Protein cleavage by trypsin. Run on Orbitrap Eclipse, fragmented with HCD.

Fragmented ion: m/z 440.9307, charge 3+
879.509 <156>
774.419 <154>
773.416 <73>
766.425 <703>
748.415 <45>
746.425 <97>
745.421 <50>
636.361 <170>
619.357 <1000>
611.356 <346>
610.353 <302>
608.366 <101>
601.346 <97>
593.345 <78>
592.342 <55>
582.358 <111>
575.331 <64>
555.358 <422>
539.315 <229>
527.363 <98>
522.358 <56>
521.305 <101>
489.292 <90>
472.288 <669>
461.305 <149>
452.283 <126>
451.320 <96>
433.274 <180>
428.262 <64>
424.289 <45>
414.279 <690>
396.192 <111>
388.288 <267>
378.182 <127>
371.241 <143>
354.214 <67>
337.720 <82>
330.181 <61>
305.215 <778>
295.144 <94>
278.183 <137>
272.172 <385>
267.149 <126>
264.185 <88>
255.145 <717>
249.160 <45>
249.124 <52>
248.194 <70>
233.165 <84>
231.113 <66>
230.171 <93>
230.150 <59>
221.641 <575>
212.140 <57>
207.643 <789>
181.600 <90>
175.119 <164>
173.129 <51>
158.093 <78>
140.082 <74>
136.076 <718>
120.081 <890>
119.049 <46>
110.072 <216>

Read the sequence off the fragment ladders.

The precursor appears at m/z 440.9307 with charge 3+; its neutral mass is 1319.770 Da.

y series, C-terminal residue first, counted from water plus a proton (19.018):
y1 175.119: +156.101 = R
y2 272.172: +97.053 = P
y3 371.241: +99.069 = V
y4 472.288: +101.047 = T
y5 619.357: +147.069 = F
y6 766.425: +147.068 = F
y7 879.509: +113.084 = L/I
Intact peptide (MH+) less the final y ion: 441.27 = H with the terminal +304.21

The matched peptide reads [+304.2071]-HLFFTVPR and has a calculated mass of 1319.767 Da. The steps do not tell L from I, so the letters chosen there are not shown by the ladders.

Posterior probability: 99%
Fragment matches: 175.119 y1 +R, 272.172 y2 +P, 371.241 y3 +V, 472.288 y4 +T, 619.357 y5 +F, 766.425 y6 +F, 879.509 y7 +L, 221.641 b1++ +[+304.2071]-H, 555.358 b2 +L, 278.183 b2++, 158.093 y1-NH3, 255.145 y2-NH3, 354.214 y3-NH3, 601.346 y5-H2O, 748.415 y6-H2O, 414.279 a1, 527.363 a2, 231.113 int. FT-H2O, 249.124 int. FT, 267.149 int. FF-CO, 295.144 int. FF, 378.182 int. FFT-H2O, 396.192 int. FFT, 110.072 Imm-H, 120.081 Imm-F, 305.215 tag ion